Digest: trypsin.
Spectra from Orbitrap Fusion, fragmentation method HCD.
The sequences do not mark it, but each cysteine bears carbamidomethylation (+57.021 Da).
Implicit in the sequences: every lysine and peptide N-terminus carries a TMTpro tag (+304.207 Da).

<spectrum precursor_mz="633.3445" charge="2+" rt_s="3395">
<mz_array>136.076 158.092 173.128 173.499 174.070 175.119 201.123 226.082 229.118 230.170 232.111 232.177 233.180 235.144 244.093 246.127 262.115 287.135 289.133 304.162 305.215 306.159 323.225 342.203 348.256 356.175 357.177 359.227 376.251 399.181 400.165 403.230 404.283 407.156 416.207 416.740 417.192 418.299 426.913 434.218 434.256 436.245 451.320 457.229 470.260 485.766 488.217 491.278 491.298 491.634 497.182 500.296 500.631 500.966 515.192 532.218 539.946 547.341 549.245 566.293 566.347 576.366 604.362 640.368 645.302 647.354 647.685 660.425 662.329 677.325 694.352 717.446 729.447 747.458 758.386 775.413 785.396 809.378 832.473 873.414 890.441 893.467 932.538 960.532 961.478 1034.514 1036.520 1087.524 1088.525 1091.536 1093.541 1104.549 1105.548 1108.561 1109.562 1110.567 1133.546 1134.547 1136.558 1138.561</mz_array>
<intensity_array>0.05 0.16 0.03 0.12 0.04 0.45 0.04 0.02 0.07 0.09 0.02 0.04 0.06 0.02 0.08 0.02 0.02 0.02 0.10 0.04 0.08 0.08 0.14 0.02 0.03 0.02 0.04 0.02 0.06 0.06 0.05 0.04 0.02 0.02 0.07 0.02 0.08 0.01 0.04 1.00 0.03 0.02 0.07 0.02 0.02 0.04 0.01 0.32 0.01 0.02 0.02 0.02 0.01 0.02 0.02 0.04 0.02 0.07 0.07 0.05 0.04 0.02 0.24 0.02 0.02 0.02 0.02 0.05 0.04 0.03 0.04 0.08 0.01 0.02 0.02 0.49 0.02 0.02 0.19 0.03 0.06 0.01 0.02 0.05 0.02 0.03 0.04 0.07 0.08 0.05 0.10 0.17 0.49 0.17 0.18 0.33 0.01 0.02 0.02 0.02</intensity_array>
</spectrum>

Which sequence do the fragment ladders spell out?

With m/z 633.3445 and charge 2+, the precursor has a neutral mass of 1264.674 Da.

From the C-terminus, the y series, with water plus one proton (19.018) as its origin:
y1 175.119: +156.101 = R
y2 306.159: +131.040 = M
y3 434.218: +128.059 = Q
y4 549.245: +115.027 = D
y5 662.329: +113.084 = L/I
y6 775.413: +113.084 = L/I
y7 890.441: +115.028 = D
Gap from the last y ion to MH+: 375.24 = A with the terminal +304.21

The b ions, taken from the N-terminus, build up from a proton (1.007):
b1 376.251: +375.244 = A with the terminal +304.21
b2 491.278: +115.027 = D
b3 604.362: +113.084 = L/I
b4 717.446: +113.084 = L/I
b5 832.473: +115.027 = D
b6 960.532: +128.059 = Q
Subtract the last b ion from the whole peptide (MH+, less water): 287.14 = a gap that could be M + R, or T + W

The spectrum is assigned to ADILDQMR, calculated mass 1264.677 Da. These steps cannot tell L from I.

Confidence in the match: secure
Peak labels:
158.09 → y1-17
175.12 → y1
201.12 → int(DI-28)
229.12 → int(DI)
244.09 → int(DQ)
289.13 → y2-17
305.22 → cleaved tag
306.16 → y2
342.20 → int(DIL)
348.26 → a1
357.18 → int(LDQ)
376.25 → b1
416.21 → y3-18
417.19 → y3-17
434.22 → y3
457.23 → int(DILD)
470.26 → int(ILDQ)
488.22 → int(LDQM)
491.28 → b2
532.22 → y4-17
549.25 → y4
576.37 → a3
604.36 → b3
645.30 → y5-17
662.33 → y5
717.45 → b4
758.39 → y6-17
775.41 → y6
832.47 → b5
873.41 → y7-17
890.44 → y7
932.54 → a6
960.53 → b6